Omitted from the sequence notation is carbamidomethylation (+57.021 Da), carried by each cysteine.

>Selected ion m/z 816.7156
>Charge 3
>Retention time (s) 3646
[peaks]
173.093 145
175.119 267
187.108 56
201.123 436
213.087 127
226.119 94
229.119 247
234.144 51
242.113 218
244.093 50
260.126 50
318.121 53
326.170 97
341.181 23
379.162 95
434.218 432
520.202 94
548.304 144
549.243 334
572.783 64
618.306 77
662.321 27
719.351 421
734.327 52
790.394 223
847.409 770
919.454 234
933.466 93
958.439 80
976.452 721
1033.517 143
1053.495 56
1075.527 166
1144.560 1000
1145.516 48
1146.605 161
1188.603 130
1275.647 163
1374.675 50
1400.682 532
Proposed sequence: VEDGPSGYDKPDLVEGAGIDVCR, 99%
Chemical formula: C103H162N28O39S | Mass error: -1.0 ppm | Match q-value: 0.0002 | Precursor neutral mass: 2447.125 Da | Stretches of unproven order: V1-E2, D3-K10, G18-I19, V21-C22
Matched peaks:
175.12  y1
201.12  a2
213.09  internal PD
229.12  b2
242.11  internal GPS
318.12  y2-NH3
326.17  internal PDL
341.18  internal DKP
434.22  y3
520.20  internal PSGYD
549.24  y4
719.35  y6
790.39  y7
847.41  y8
958.44  y9-H2O
976.45  y9
1075.53  y10
1145.52  b11
1188.60  y11
1400.68  y13

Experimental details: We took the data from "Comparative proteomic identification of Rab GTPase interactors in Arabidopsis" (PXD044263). Sample organism: Arabidopsis thaliana. Recorded for this sample: strain: Col-0; material: roots; treatment: naphthyl acetic acid; dose: 5 µM; time: 3 days after treatment (17 days growth); medium: 0.3x Murashige and Skoog, 1% sucrose, liquid; extract: anti-GFP co-immunoprecipitation of crosslinked microsomes. The protease here was trypsin. MS/MS acquired on Q Exactive.